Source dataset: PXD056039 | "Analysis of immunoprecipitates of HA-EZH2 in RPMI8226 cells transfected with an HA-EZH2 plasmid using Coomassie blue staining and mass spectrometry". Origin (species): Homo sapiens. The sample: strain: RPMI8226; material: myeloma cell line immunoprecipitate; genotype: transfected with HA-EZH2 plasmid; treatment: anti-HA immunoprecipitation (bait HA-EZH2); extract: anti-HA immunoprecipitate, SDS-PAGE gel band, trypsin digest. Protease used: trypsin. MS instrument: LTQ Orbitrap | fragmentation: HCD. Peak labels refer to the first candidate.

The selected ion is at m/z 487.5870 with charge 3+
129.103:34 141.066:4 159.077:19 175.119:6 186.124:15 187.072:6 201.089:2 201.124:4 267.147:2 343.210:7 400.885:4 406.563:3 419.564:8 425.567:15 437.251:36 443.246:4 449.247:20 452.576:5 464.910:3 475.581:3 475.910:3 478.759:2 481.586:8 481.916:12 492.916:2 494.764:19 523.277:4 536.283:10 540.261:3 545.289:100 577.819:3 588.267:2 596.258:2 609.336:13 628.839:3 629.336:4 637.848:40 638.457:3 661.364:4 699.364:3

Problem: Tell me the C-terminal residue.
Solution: R = arginine.

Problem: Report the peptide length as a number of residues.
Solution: Peptide length = 14 residues.

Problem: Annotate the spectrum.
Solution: 545.289 y(10)^2+, 637.848 y(12)^2+, 437.251 y(8)^2+, 449.247 y(13)^3+, 159.077 a(2), 494.764 y(9)^2+, 186.124 GK internal, 425.567 y(12)^3+, 609.336 y(11)^2+, 481.916 precursor-NH3^3+, 536.283 y(10)-H2O^2+, 481.586 precursor-H2O^3+, 343.210 y(3), 175.119 y(1), 187.072 b(2), 201.124 SL internal, 629.336 y(12)-NH3^2+, 628.839 y(12)-H2O^2+, 406.563 y(11)^3+, 588.267 b(6)

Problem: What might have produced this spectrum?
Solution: DAGKTDSSSLRPAR
P(correct): 0.99